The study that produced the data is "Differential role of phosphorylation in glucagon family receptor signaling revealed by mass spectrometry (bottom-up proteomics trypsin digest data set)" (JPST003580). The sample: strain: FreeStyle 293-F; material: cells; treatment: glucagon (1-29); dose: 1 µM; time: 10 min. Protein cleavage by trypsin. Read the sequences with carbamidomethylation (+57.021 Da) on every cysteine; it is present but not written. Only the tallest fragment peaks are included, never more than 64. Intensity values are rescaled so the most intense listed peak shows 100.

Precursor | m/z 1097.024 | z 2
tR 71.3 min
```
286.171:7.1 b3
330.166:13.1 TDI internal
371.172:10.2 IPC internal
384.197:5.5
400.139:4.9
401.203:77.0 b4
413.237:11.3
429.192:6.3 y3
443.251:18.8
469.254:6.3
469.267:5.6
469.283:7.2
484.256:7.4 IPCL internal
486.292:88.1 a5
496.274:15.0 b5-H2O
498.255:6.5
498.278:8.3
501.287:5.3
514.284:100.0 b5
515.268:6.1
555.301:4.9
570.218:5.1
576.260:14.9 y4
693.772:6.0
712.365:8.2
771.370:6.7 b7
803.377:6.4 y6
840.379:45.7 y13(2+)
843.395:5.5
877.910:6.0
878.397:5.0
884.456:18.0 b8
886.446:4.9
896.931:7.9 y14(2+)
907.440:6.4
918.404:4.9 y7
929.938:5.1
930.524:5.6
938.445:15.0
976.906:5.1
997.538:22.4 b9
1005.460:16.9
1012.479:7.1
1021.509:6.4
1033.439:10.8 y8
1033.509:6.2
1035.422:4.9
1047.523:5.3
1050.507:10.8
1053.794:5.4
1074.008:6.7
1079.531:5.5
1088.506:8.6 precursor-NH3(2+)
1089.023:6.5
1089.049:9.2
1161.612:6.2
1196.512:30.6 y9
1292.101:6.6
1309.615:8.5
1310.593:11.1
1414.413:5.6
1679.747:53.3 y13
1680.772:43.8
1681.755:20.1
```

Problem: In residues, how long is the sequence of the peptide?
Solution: Residues: 18.

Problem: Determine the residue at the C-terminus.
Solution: The residue is leucine or isoleucine (L/I).

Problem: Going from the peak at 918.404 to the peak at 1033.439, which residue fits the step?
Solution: Peak-to-peak difference 115.035; matches aspartate (D), residue mass 115.027.

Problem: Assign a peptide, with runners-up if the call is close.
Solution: LATDIPCLLYDDNLFCHL
Assignment confidence: very high, 99%

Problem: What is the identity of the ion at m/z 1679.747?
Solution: The ion at m/z 1679.747 is y13, corresponding to the last 13 residues (PCLLYDDNLFCHL), charge 1+.

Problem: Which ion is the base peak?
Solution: It is b5 at m/z 514.284: the first 5 residues (LATDI), charge 1+.

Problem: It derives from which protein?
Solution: RAD50-interacting protein 1 (RINT1, Q6NUQ1), residues 384 to 401.